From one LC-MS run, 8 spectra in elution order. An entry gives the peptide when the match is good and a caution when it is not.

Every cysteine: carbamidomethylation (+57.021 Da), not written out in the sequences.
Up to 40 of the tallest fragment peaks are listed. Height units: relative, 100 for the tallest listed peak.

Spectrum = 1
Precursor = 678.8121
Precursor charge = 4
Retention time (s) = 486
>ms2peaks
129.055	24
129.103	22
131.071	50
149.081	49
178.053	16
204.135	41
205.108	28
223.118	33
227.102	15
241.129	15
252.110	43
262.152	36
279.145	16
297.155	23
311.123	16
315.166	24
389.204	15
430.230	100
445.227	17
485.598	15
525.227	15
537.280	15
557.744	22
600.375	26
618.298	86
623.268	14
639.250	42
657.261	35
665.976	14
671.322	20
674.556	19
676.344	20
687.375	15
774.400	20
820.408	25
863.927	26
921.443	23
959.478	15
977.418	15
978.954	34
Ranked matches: {"HNSGSSSVDDSGATRGHTGGASSGLPEGK": "90%"}
Cleavages seen: 12 of 28
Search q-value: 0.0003
Precursor neutral mass: 2711.219 Da
Annotation: y2 +GK 204.135, y4 +PE 430.230, y7 +SGL 687.375, y8 +S 774.400, y11 +GGA 959.478, y18²⁺ 820.408, y19²⁺ +S 863.927, y20²⁺ +D 921.443, y21²⁺ +D 978.954, b2 +HN 252.110, b7 657.261, b20³⁺ 623.268, y1-H2O 129.103, y3-H2O 315.166, b7-H2O 639.250, precursor-NH3⁴⁺ 674.556, PE internal 227.102

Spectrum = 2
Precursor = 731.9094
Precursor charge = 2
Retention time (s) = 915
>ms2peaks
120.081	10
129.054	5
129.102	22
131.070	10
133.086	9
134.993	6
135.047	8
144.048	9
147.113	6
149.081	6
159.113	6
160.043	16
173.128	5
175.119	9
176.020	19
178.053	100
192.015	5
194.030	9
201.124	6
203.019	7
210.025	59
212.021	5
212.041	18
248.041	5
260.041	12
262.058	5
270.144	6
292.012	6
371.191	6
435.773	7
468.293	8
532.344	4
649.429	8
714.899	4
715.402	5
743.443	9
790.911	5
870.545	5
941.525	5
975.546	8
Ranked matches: {"STVTVNTIDLGSKK": "60%"}
Precursor neutral mass: 1461.804 Da
Annotation: y1 +K 147.113, y5 532.344, y9 975.546, y1-H2O 129.102, y7-NH3 743.443, b3-H2O 270.144, b4-H2O 371.191

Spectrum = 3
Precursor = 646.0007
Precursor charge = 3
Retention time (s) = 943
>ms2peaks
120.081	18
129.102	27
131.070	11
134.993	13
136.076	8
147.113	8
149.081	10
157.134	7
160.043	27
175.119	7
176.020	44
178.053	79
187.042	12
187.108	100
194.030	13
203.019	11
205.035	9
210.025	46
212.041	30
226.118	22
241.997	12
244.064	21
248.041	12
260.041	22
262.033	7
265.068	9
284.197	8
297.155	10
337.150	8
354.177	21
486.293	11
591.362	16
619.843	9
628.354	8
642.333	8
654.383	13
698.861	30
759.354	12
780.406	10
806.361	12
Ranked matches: {"IGLLGHPPHM[+15.9949]NVNPQQPA": "60%"}
Precursor neutral mass: 1934.980 Da
Annotation: y2 +PA 187.108, b3 +IGL 284.197, b6 +LGH 591.362, b13²⁺ 698.861, y3-H2O 297.155, PQQ internal 354.177

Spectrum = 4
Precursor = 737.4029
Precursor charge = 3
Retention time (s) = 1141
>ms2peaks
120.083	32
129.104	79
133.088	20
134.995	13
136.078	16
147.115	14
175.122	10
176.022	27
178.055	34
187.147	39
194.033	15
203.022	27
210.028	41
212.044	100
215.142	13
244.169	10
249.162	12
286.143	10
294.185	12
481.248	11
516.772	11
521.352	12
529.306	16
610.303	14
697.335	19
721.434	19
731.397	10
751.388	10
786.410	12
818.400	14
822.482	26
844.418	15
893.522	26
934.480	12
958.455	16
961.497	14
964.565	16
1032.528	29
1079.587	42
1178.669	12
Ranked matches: {"TLKGETTTEAVDAATAEKVFK": "90%"}
Cleavages seen: 14 of 20
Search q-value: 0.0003
Precursor neutral mass: 2209.187 Da
Annotation: y1 +K 147.115, y2 +F 294.185, y4 +KV 521.352, y6 +AE 721.434, y7 +T 822.482, y8 +A 893.522, y9 +A 964.565, y10 +D 1079.587, y18²⁺ 934.480, b2 +TL 215.142, b5 +KGE 529.306, b7 +TT 731.397, b9 +TE 961.497, b9²⁺ 481.248, b10 +A 1032.528, b10²⁺ 516.772, y1-H2O 129.104, a2 187.147, AVD internal 286.143, immonium F 120.083

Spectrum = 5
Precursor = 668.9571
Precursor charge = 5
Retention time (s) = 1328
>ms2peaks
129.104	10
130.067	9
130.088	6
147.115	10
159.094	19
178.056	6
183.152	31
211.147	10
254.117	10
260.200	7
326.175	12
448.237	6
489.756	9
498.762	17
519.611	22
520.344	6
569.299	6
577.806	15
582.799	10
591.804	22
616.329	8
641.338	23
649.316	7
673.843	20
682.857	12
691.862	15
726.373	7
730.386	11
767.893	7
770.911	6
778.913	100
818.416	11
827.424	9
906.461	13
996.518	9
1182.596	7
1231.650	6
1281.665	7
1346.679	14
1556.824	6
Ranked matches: {"LRHLCTNTWVTSTTIPIDTEEERPVMLK": "90%"}
Cleavages seen: 12 of 27
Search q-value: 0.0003
Precursor neutral mass: 3339.749 Da
Annotation: y1 +K 147.115, y2 +L 260.200, y10 1231.650, y10²⁺ 616.329, y11 +D 1346.679, y11²⁺ 673.843, y12²⁺ +I 730.386, y13 +P 1556.824, y13²⁺ 778.913, y13³⁺ 519.611, b4 520.344, b7²⁺ +CTN 448.237, b8 +T 996.518, b8²⁺ 498.762, b9 +W 1182.596, b9²⁺ 591.804, b10 +V 1281.665, b10²⁺ 641.338, b11²⁺ +T 691.862, y1-H2O 129.104, y1-NH3 130.088, b8-H2O²⁺ 489.756, b9-H2O²⁺ 582.799, b11-H2O²⁺ 682.857, b12-H2O²⁺ 726.373, b14-H2O²⁺ 827.424, IP-CO internal 183.152, IP internal 211.147, PID internal 326.175, immonium W 159.094

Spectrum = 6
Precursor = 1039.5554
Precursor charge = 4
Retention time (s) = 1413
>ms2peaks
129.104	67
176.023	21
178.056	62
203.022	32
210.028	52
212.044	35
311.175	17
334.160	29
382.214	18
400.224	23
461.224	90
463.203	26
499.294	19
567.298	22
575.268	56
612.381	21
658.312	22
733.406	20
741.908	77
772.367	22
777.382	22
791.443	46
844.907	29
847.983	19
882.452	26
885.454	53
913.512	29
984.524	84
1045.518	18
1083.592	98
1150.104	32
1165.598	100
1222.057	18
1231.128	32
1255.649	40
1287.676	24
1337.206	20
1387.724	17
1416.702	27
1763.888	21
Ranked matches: {"LRSEGDNIVVGDKVVLMPVNAGQPLHASNVELLDNPGCK": "90%"}
Cleavages seen: 15 of 38
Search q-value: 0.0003
Precursor neutral mass: 4154.192 Da
Annotation: y4 461.224, y5 +N 575.268, y9 1045.518, y13 1416.702, y14²⁺ +H 777.382, y16 +PL 1763.888, y16²⁺ 882.452, y22²⁺ 1165.598, y23²⁺ +M 1231.128, y25²⁺ +VL 1337.206, b7 772.367, b8 +I 885.454, b9 +V 984.524, b10 +V 1083.592, b12 +GD 1255.649, b14²⁺ +KV 741.908, b15²⁺ +V 791.443, b16²⁺ +L 847.983, b17²⁺ +M 913.512, y1-H2O 129.104, PVN internal 311.175, PVNA internal 382.214, VGDK internal 400.224, PVNAGQ internal 567.298

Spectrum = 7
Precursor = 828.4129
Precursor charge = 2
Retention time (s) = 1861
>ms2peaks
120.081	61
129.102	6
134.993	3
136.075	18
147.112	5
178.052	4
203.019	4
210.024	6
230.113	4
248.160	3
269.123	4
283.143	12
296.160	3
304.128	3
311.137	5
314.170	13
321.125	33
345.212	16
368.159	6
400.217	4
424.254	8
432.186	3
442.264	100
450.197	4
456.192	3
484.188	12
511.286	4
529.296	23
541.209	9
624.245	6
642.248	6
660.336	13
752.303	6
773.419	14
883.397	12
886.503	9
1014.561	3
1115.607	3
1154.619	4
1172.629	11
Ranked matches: {"[+42.0106]-MFYGTQLIMSPPTK": "99%"}
Cleavages seen: 12 of 13
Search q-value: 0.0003
Precursor neutral mass: 1654.811 Da
Annotation: y1 +K 147.112, y2 +T 248.160, y3 +P 345.212, y4 +P 442.264, y5 +S 529.296, y6 +M 660.336, y7 +I 773.419, y8 +L 886.503, y9 +Q 1014.561, y10 +T 1115.607, y11 +G 1172.629, b2 +[+42.0106]-MF 321.125, b3 +Y 484.188, b4 +G 541.209, b7 +TQL 883.397, y1-H2O 129.102, y4-H2O 424.254, y5-H2O 511.286, y11-H2O 1154.619, b5-H2O 624.245, b6-H2O 752.303, a3 456.192, TQ internal 230.113, FY-CO internal 283.143, PPT internal 296.160, FY internal 311.137, FYG internal 368.159, GTQL internal 400.217, YGTQ internal 450.197, immonium F 120.081, immonium Y 136.075

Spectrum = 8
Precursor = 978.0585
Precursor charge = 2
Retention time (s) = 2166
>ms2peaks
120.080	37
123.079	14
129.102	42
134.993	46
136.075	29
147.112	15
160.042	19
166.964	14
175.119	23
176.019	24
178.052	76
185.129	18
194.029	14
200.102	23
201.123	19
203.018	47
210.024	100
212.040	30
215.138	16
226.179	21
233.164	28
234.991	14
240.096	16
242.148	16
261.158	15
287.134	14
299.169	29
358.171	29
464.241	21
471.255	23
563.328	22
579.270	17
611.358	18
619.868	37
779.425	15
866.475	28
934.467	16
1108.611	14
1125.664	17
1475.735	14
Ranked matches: {"QAVITKELIEIISGAAALD": "60%"}
Precursor neutral mass: 1954.102 Da
Annotation: b2 +QA 200.102, b3 +V 299.169, b10²⁺ 563.328, b11²⁺ +I 619.868, b10-NH3 1108.611, b11-NH3²⁺ 611.358

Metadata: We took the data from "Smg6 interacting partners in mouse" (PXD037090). Sample source (organism): Mus musculus. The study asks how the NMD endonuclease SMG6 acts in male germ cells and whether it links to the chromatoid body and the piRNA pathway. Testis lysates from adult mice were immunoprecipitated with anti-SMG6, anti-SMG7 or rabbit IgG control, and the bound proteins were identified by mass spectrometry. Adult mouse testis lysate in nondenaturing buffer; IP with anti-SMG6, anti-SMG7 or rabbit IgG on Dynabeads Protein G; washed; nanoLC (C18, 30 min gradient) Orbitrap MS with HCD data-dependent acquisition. Sample conditions: material: testis lysate; treatment: immunoprecipitation with anti-SMG7. Enzymatic digestion was performed using trypsin. These are HCD spectra acquired on LTQ Orbitrap Elite.